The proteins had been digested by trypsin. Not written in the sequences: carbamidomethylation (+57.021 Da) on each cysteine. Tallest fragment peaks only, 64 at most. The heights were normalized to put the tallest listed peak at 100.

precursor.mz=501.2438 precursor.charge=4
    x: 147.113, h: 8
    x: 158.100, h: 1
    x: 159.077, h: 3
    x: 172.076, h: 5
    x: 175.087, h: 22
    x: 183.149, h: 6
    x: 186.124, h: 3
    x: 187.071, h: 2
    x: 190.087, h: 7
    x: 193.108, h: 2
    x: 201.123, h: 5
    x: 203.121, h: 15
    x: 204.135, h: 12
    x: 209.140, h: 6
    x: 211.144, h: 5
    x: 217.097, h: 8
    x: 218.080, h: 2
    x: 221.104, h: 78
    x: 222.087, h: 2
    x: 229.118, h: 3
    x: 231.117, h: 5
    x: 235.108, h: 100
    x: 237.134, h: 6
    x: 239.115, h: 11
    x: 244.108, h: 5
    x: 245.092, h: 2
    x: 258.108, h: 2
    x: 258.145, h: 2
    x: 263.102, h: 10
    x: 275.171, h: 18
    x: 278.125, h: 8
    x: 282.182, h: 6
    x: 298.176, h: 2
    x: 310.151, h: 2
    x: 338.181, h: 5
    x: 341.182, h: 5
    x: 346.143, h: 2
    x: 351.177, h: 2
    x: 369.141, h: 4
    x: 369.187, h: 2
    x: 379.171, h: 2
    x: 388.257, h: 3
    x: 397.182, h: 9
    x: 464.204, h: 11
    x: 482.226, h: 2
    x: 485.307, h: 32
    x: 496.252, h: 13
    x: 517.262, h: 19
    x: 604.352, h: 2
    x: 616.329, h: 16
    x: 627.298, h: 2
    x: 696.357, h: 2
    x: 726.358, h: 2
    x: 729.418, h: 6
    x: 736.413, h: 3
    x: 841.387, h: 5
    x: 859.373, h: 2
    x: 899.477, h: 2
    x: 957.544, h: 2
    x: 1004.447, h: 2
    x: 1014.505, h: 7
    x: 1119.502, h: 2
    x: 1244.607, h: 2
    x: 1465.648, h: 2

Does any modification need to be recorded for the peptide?
Negative.

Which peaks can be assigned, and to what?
{"147.113": "y1+", "186.124": "y2-H2O+", "204.135": "y2+", "235.108": "a2+", "245.092": "b2-H2O+", "258.145": "y3-NH3+", "263.102": "b2+", "275.171": "y3+", "282.182": "internal-PLA", "310.151": "internal-ATH", "338.181": "internal-THV", "346.143": "internal-MVD", "388.257": "y4+", "397.182": "internal-SATH", "485.307": "y5+", "736.413": "y7+", "899.477": "y8+", "1014.505": "y9+", "1244.607": "y11+"}

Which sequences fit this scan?
1) DFSATHVMVDYNHPLAGK, probability 0.99